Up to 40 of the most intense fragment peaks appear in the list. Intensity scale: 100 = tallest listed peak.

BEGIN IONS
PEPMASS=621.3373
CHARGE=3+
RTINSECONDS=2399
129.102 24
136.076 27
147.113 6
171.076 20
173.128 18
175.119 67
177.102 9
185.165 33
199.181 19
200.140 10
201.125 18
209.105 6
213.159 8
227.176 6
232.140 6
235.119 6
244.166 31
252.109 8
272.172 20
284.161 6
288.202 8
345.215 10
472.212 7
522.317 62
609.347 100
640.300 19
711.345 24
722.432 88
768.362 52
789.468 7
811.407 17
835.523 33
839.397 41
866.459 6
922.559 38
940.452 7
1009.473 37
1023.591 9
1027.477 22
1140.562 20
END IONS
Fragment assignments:
- 173.128: internal SL-CO
- 175.119: y1
- 199.181: internal LL-CO
- 201.125: internal SL
- 227.176: internal LL
- 235.119: internal PH
- 288.202: y2
- 472.212: b4
- 522.317: y4
- 609.347: y5
- 640.300: b6
- 711.345: b7
- 722.432: y6
- 768.362: b8
- 811.407: a9
- 835.523: y7
- 839.397: b9
- 922.559: y8
- 940.452: b10
- 1009.473: b11-H2O
- 1023.591: y9
- 1027.477: b11
- 1140.562: b12
Likeliest peptide: ARDEPAAGATSLLSPHLR
P(correct): 99%
Calculated mass: 1860.9806 Da; Precursor error: +5.1 ppm; Bonds covered: 12 of 17; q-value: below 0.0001; Measured neutral mass: 1860.990 Da

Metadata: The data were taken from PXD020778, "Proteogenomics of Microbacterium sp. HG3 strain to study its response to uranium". Material from Microbacterium sp. was analysed. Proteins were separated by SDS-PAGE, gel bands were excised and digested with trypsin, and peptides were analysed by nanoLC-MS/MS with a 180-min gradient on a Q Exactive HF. Conditions of this sample: strain: HG3. Digestion enzyme: trypsin. MS instrument: Q Exactive HF.